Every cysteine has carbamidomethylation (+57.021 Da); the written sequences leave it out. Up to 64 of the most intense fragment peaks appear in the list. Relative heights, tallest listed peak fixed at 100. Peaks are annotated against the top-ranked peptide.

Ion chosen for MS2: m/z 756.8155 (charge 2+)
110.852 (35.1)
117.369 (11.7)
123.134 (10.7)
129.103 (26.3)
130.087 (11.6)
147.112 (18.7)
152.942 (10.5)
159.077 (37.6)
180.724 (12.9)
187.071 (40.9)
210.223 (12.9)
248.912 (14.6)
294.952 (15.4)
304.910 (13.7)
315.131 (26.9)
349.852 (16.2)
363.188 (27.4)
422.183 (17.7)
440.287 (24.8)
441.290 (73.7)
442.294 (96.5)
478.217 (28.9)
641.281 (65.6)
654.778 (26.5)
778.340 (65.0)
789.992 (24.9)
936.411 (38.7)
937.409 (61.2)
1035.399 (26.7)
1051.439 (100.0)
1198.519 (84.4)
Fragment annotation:
  147.11 y1
  363.19 y3
  478.22 y4
  641.28 y5
  778.34 y6
  936.41 y8
  1051.44 y9
  187.07 b2
  315.13 b3
  129.10 y1-H2O
  130.09 y1-NH3
  654.78 y11-H2O^2
  159.08 a2
Suggested sequence: DAQFDASHYDSEK
Reliability: very high, 99%
Mods: none; Molecular formula: C64H89N17O26; Calculated mass: 1511.6165 Da; Mass error: -0.0 ppm; Matched intensity: 48%; Backbone bonds with an ion: 9 of 12; Taxon: Homo sapiens; Precursor neutral mass: 1511.616 Da; Stretches of unproven order: D1-A2, A6-S7, S11-E12

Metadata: Sample: Homo sapiens. The peptide ions were fragmented by HCD.